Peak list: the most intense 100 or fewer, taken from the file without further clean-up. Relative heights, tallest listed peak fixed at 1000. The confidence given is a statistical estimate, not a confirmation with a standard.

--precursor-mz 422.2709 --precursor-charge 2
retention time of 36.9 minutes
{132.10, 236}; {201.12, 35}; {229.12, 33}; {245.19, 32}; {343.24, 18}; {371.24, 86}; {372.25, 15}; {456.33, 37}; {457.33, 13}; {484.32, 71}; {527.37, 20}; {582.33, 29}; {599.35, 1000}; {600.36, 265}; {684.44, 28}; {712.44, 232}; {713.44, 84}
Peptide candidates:
1. RTIIDLL, probability 95%
Calculated mass: 842.5226 Da; Precursor error: +5.6 ppm; Matched intensity: 97%; Measured neutral mass: 842.527 Da; Stretches of unproven order: R1-I3
Ions assigned:
132.10  y1
201.12  int. ID-CO
229.12  int. ID
245.19  y2
343.24  a3
371.24  b3
372.25  b3 iso1
484.32  b4
582.33  b5-NH3
599.35  b5
600.36  b5 iso1
684.44  a6
712.44  b6
713.44  b6 iso1

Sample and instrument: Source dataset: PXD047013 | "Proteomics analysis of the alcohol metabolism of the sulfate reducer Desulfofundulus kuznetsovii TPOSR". The sample comes from Desulfofundulus sp. TPOSR. Protease for the digest: trypsin. Instrument and fragmentation method: Orbitrap Exploris 480, HCD.